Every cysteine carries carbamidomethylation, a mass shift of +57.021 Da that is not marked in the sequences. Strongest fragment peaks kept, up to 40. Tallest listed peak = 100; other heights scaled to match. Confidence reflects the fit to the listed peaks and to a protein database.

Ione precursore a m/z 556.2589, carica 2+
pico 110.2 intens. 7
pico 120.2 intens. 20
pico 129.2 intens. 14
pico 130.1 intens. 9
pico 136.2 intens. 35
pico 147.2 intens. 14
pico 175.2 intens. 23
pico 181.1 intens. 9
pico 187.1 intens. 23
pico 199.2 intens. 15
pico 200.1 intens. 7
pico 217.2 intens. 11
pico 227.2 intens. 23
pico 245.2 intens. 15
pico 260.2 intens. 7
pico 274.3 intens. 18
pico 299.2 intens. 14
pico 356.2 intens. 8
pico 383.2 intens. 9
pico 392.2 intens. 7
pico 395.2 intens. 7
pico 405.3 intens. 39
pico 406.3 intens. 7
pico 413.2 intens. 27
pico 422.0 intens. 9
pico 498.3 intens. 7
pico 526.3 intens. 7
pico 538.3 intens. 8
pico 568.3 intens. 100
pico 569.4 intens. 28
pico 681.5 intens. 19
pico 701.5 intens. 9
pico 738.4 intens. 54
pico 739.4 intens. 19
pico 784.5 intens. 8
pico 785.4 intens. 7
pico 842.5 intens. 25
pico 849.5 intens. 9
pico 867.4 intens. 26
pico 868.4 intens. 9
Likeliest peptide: EDEGLYMVR - 0.99
PTMs: none
Chemical formula: C47H74N12O17S
Monoisotopic mass: 1110.5016 Da
Error: +1.5 ppm
Backbone bonds with an ion: 7 of 8
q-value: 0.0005
Protein match: Myomesin-3 (MYOM3, Q5VTT5)
Species: Homo sapiens
Observed mass: 1110.503 Da
Annotation:
pico 110.2 intens. 7 (?)
pico 120.2 intens. 20 (?)
pico 129.2 intens. 14 (?)
pico 130.1 intens. 9 (?)
pico 136.2 intens. 35 (Imm-Y)
pico 147.2 intens. 14 (?)
pico 175.2 intens. 23 (y1)
pico 181.1 intens. 9 (?)
pico 187.1 intens. 23 (?)
pico 199.2 intens. 15 (?)
pico 200.1 intens. 7 (?)
pico 217.2 intens. 11 (a2)
pico 227.2 intens. 23 (b2-H2O)
pico 245.2 intens. 15 (b2)
pico 260.2 intens. 7 (?)
pico 274.3 intens. 18 (y2)
pico 299.2 intens. 14 (?)
pico 356.2 intens. 8 (b3-H2O)
pico 383.2 intens. 9 (?)
pico 392.2 intens. 7 (?)
pico 395.2 intens. 7 (?)
pico 405.3 intens. 39 (y3)
pico 406.3 intens. 7 (y3 13C)
pico 413.2 intens. 27 (b4-H2O)
pico 422.0 intens. 9 (?)
pico 498.3 intens. 7 (?)
pico 526.3 intens. 7 (b5-H2O)
pico 538.3 intens. 8 (?)
pico 568.3 intens. 100 (y4)
pico 569.4 intens. 28 (y4 13C)
pico 681.5 intens. 19 (y5)
pico 701.5 intens. 9 (?)
pico 738.4 intens. 54 (y6)
pico 739.4 intens. 19 (y6 13C)
pico 784.5 intens. 8 (?)
pico 785.4 intens. 7 (?)
pico 842.5 intens. 25 (?)
pico 849.5 intens. 9 (y7-H2O)
pico 867.4 intens. 26 (y7)
pico 868.4 intens. 9 (y7 13C)

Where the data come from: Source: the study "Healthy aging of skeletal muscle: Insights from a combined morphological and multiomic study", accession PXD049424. The sample material stems from Homo sapiens. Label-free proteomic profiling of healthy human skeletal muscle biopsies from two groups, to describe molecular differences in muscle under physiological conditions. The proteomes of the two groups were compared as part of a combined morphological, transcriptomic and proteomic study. The sample: material: skeletal muscle biopsy; clinical group: healthy (no neuromuscular disorder); extract: whole tissue protein lysate, tryptic digest. Cleaved with trypsin. Recorded with HCD fragmentation (instrument: Orbitrap Fusion Lumos). Fragment tolerance: 0.5 m/z.